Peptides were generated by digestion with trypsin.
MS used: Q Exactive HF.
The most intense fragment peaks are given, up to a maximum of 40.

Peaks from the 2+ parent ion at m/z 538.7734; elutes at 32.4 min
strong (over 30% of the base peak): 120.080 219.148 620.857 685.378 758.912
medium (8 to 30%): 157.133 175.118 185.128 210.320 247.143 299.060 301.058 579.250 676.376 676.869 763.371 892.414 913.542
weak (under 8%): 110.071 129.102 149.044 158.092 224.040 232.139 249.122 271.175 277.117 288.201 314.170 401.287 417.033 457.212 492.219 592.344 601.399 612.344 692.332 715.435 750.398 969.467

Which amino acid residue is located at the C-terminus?
Arginine, symbol R.

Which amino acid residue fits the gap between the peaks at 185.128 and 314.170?
A gap of 129.042 fits glutamate (E), residue mass 129.043.

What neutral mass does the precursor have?
Evaluating 2 × (m/z − 1.00728) gives 1075.532 Da.

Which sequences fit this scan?
AIEALSMEGR, probability 99%

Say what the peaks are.
157.133: a2+; 158.092: y1-NH3+; 175.118: y1+; 185.128: b2+; 232.139: y2+; 314.170: b3+; 492.219: y4+; 579.250: y5+; 692.332: y6+; 763.371: y7+; 892.414: y8+

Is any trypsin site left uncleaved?
Zero missed sites.